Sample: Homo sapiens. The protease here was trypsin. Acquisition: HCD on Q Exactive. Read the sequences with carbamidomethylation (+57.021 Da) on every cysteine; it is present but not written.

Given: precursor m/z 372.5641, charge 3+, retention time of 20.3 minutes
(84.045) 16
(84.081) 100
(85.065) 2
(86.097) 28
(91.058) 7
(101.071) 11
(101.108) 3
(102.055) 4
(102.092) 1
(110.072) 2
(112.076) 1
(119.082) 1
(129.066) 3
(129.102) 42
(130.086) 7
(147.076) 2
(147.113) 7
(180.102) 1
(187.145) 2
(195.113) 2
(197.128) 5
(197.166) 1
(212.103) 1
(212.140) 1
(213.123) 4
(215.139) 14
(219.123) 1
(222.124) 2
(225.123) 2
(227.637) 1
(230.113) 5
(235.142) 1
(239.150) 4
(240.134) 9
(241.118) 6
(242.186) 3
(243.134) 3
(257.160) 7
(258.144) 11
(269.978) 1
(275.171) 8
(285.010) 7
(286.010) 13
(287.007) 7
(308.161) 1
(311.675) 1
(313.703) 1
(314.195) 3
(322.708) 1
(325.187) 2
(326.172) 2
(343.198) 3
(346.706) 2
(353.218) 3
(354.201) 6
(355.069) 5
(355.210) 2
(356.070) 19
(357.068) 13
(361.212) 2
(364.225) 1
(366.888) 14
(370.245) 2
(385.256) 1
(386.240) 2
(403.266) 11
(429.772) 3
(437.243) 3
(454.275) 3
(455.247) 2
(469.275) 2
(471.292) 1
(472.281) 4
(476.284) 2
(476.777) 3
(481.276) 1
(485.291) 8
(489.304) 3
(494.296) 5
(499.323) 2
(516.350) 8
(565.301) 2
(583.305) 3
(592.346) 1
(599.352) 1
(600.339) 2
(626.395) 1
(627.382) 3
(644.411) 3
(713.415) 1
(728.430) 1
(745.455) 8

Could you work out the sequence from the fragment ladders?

The 3+ precursor ion, m/z 372.5641, has neutral mass 1114.670 Da.

y ladder, starting at 19.018 for water plus a proton, read from the C-terminus:
y1 147.113: +128.095 = K
y2 275.171: +128.058 = Q
y3 403.266: +128.095 = K
y4 516.350: +113.084 = L/I
y5 644.411: +128.061 = Q
y6 745.455: +101.044 = T
Subtracting the last y ion from MH+: 370.22 = a gap, left open

b-ion series, N-terminus onward, starting at 1.007 (a proton):
b2 258.144: +257.137 = a gap that could be E + K, or R + T
b4 472.281: +214.137 = a gap that could be L/I + T
b5 600.339: +128.058 = Q
b6 713.415: +113.076 = L/I
End of the b ladder to MH+ - H2O: 384.25 = a gap, left open

Across the two ladders, b 258.144 to the complement of y 745.455: 113.09 = L/I

Sequence with mass gaps: [gap 257.137]LTQLKQK. I and L are not distinguished.

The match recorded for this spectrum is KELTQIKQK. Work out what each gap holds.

257.137 Da is KE, whose residues add up to 257.138.
Whole peptide: calculated 1114.671 Da, measured 1114.670.

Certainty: very strong, 99%
Fragment matches: 84.05: immonium E-H2O, 84.08: immonium K-NH3, 86.10: immonium L/I, 101.07: immonium Q, 101.11: a1+, 102.06: immonium E, 129.10: y1-H2O+, 130.09: y1-NH3+, 147.11: y1+, 227.64: b4-H2O++, 240.13: b2-H2O+, 241.12: b2-NH3+, 257.16: y2-H2O+, 258.14: b2+, 275.17: y2+, 314.20: y5-NH3++, 322.71: y5++, 325.19: int LTQ-H2O, 343.20: int LTQ, 353.22: b3-H2O+, 354.20: b3-NH3+, 364.23: y6-H2O++, 366.89: parent-NH3+++, 370.25: int QIK, 385.26: y3-H2O+, 386.24: y3-NH3+, 403.27: y3+, 429.77: y7++, 455.25: b4-NH3+, 471.29: int TQIK, 472.28: b4+, 476.28: b8-H2O++, 476.78: b8-NH3++, 485.29: b8++, 494.30: y8++, 499.32: y4-NH3+, 516.35: y4+, 583.31: b5-NH3+, 600.34: b5+, 627.38: y5-NH3+, 644.41: y5+, 713.42: b6+, 728.43: y6-NH3+, 745.46: y6+